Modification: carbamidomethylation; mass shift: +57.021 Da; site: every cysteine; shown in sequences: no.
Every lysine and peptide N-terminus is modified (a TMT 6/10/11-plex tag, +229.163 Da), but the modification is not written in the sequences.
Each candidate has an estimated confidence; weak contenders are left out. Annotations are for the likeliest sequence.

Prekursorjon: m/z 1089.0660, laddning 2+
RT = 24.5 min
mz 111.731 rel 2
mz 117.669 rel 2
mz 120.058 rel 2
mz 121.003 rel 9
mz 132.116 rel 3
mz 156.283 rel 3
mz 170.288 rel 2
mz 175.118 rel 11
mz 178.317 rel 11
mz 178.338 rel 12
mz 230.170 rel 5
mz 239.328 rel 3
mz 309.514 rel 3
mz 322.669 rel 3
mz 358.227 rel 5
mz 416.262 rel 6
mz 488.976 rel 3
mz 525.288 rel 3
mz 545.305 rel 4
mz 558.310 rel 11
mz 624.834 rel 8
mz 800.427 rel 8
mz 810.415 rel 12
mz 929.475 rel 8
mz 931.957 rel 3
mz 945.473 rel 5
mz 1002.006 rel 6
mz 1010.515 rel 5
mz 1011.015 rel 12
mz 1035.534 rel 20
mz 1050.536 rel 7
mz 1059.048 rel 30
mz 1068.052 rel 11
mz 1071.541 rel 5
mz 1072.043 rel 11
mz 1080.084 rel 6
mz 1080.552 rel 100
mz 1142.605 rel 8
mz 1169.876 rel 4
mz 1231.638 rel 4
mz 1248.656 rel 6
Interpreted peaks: 175.118 = y1+ +R | 416.262 = y3+ +QL | 545.305 = y4+ +E | 810.415 = y6+ +HQ | 1035.534 = y8+ +PQ | 1248.656 = y10+ +GR | 624.834 = y10++ | 358.227 = b1+ +Q | 558.310 = b3+ +AE | 800.427 = b5+ +LE | 929.475 = b6+ +E | 1142.605 = b8+ +GR | 945.473 = b14++ | 1002.006 = b15++ +L | 1231.638 = y10-NH3+ | 1080.552 = parent-NH3++ | 230.170 = tag ion
ID: QAELEEGRPQHQEQLR, probability 0.99
Precursor error: -0.6 ppm
Intensity explained: 60%
Bond coverage: 10 of 15
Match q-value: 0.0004
Taxon: Homo sapiens
Measured neutral mass: 2176.117 Da
Order taken from the database: A2-E3, L4-E5, G7-R8, P9-Q10, H11-Q12

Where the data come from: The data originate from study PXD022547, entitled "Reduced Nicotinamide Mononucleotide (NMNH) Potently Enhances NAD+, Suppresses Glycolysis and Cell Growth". The material is from Homo sapiens. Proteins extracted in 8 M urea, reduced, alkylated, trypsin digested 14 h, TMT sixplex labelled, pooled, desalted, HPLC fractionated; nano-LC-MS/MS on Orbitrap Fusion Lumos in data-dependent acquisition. The sample: material: cultured cells. Digestion enzyme: trypsin. MS2 spectra: HCD, acquired on Orbitrap Fusion Lumos.